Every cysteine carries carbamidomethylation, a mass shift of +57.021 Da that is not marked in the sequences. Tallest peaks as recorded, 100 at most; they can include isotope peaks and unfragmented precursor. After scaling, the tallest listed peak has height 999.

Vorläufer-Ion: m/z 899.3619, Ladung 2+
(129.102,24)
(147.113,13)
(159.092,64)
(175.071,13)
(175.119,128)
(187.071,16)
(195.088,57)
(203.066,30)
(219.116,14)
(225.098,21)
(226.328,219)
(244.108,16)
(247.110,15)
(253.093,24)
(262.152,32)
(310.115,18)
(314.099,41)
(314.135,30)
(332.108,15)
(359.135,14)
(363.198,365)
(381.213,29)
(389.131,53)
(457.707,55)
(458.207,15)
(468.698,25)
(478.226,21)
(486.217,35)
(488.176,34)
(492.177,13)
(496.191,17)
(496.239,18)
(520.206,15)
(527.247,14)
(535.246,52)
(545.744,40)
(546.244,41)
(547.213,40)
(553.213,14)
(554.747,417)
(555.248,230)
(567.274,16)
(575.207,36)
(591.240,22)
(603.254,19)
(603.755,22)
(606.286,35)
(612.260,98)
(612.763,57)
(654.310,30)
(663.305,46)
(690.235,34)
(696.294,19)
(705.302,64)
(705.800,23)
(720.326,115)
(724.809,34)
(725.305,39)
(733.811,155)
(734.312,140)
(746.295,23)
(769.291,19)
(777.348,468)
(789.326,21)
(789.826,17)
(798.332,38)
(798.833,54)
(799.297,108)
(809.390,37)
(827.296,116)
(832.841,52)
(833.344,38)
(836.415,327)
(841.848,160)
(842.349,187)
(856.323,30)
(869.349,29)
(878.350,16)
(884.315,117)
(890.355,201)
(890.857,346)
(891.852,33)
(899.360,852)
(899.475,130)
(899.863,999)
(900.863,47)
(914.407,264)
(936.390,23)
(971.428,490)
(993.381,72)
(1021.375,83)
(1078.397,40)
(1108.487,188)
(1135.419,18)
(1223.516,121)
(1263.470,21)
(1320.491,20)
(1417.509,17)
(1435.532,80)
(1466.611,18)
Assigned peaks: 175.119 y1, 262.152 y2, 363.198 y3, 478.226 y4, 535.246 y5, 606.286 y6, 663.305 y7, 720.326 y8, 777.348 y9, 914.407 y10, 457.707 y10 2+, 971.428 y11, 486.217 y11 2+, 1108.487 y12, 554.747 y12 2+, 1223.516 y13, 612.260 y13 2+, 705.302 y14 2+, 1466.611 y15, 733.811 y15 2+, 798.332 y16 2+, 841.848 y17 2+, 203.066 b2, 332.108 b3, 389.131 b4, 575.207 b5, 690.235 b6, 827.296 b7, 884.315 b8, 1021.375 b9, 1078.397 b10, 1135.419 b11, 1263.470 b13, 1320.491 b14, 1435.532 b15, 545.744 y12-H2O 2+, 603.254 y13-H2O 2+, 696.294 y14-H2O 2+, 724.809 y15-H2O 2+, 789.326 y16-H2O 2+, 832.841 y17-H2O 2+, 314.099 b3-H2O, 1417.509 b15-H2O, 175.071 a2, 547.213 a5, 799.297 a7, 856.323 a8, 993.381 a9, 890.355 p-H2O 2+, 890.857 p-NH3 2+, 899.360 p 2+, 187.071 internal EG, 195.088 internal HG, 225.098 internal DH-CO, 244.108 internal GW, 253.093 internal DH, 310.115 internal DHG, 359.135 internal GWD, 488.176 internal EGWD, 496.191 internal GWDH, 159.092 W immonium, 458.207 y10 2+ 13C, 546.244 y12-H2O 2+ 13C, 555.248 y12 2+ 13C, 603.755 y13-H2O 2+ 13C, 612.763 y13 2+ 13C, 705.800 y14 2+ 13C, 725.305 y15-H2O 2+ 13C, 734.312 y15 2+ 13C, 789.826 y16-H2O 2+ 13C, 798.833 y16 2+ 13C, 833.344 y17-H2O 2+ 13C, 842.349 y17 2+ 13C, 899.863 p 2+ 13C
Potential peptides:
* DSEGWDHGHGGGAGDTSR (99%)
Calculated monoisotopic mass: 1796.7099 Da
Precursor error: -0.3 ppm
Bonds covered: 17 of 17
From protein: Rabphilin-3A (Rph3a, P47709)
Location: 244-261
Residues whose order the peaks leave open: none

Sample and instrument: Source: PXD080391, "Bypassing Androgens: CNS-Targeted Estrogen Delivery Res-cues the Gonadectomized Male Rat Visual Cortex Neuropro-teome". Species: Rattus norvegicus. Experimental condition: strain: Brown Norway; material: visual cortex; treatment: orchiectomy. Enzymatic digestion was performed using trypsin. Analysis was carried out on Orbitrap Exploris 480.